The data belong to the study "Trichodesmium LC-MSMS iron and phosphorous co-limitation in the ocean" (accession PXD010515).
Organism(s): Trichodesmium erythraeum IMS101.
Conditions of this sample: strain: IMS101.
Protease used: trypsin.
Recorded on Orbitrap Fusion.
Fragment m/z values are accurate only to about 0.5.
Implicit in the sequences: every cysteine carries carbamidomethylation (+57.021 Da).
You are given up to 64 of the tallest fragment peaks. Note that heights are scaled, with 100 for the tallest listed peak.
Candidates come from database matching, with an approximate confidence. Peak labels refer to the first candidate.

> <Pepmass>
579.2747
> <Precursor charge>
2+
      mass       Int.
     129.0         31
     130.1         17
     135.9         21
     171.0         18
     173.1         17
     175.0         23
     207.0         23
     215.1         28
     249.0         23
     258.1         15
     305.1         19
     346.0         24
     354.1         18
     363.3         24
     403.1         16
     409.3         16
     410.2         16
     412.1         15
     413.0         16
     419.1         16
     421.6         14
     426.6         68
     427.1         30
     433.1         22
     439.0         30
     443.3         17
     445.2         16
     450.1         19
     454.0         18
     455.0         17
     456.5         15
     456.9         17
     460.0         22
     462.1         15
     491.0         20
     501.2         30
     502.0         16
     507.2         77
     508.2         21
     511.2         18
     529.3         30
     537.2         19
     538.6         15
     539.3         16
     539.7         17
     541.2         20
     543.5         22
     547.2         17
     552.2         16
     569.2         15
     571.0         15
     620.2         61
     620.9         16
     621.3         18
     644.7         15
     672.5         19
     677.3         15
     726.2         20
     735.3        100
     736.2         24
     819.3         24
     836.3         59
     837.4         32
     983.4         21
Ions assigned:
363.3	y3
450.1	y4
507.2	y5
620.2	y6
735.3	y7
836.3	y8
258.1	y2-H2O
433.1	y4-NH3
819.3	y8-NH3
175.0	b2 or y1
983.4	y9 or b10
508.2	y5 M+1
736.2	y7 M+1
837.4	y8 M+1
Peptide candidates:
1) SSFTDLGSSTR 99%
Calculated monoisotopic mass: 1156.5360 Da | From protein: Peptidase S1 and S6, chymotrypsin/Hap (Tery_1884, Q114D4) | Protein positions: 515-525 | Taxon: Trichodesmium erythraeum | Stretches of unproven order: S1-F3, S9-R11